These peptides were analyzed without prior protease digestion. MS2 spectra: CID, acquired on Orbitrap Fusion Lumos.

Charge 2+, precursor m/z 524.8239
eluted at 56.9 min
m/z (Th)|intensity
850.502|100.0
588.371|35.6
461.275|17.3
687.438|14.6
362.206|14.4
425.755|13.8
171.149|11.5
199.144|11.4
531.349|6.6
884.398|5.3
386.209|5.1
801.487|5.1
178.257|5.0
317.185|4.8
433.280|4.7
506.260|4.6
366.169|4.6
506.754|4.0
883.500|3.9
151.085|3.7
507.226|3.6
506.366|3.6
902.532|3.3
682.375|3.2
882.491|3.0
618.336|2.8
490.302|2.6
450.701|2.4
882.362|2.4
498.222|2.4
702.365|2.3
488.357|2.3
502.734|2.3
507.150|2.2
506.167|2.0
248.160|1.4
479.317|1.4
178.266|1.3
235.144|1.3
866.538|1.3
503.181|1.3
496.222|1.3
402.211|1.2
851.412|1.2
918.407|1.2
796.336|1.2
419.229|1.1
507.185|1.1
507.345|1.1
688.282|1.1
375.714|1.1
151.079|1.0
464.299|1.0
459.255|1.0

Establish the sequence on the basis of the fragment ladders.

Neutral precursor mass: 1047.633 Da, from m/z 524.8239 at charge 2+.

Starting from water plus a proton (19.018), the y series reads from the C-terminus:
y2 248.160: +229.142 = a gap that fits K + T (order open)
y ion 531.349: +283.189 = unidentified residues
y ion 588.371: +57.022 = G
y ion 687.438: +99.067 = V
y ion 850.502: +163.064 = Y
The last y ion falls 198.14 short of MH+, which corresponds to maybe V + V

Reading the b ions from the N-terminus, with a proton (1.007) as the start:
b2 199.144: +198.137 = maybe V + V
b3 362.206: +163.062 = Y
b4 461.275: +99.069 = V
b ion 801.487: +340.212 = unidentified residues
b ion 902.532: +101.045 = T
What remains between the final b ion and the whole peptide (MH+, less water)? 128.10 = K

The steps fix [gap 198.137]YVG[gap 283.189]TK, where a mass stands for residues that they leave open.

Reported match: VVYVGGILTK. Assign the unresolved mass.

VV accounts for the 198.137 gap (calc. 198.137).
GIL accounts for the 283.189 gap (calc. 283.190).
The peptide's calculated mass is 1047.633 Da.

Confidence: 99%
Annotated peaks:
y2 +TK 248.160
y5 +GIL 531.349
y6 +G 588.371
y7 +V 687.438
y8 +Y 850.502
y8(2+) 425.755
b2 +VV 199.144
b3 +Y 362.206
b4 +V 461.275
b8 801.487
b9 +T 902.532
a2 171.149
a4 433.280
int. VYVG 419.229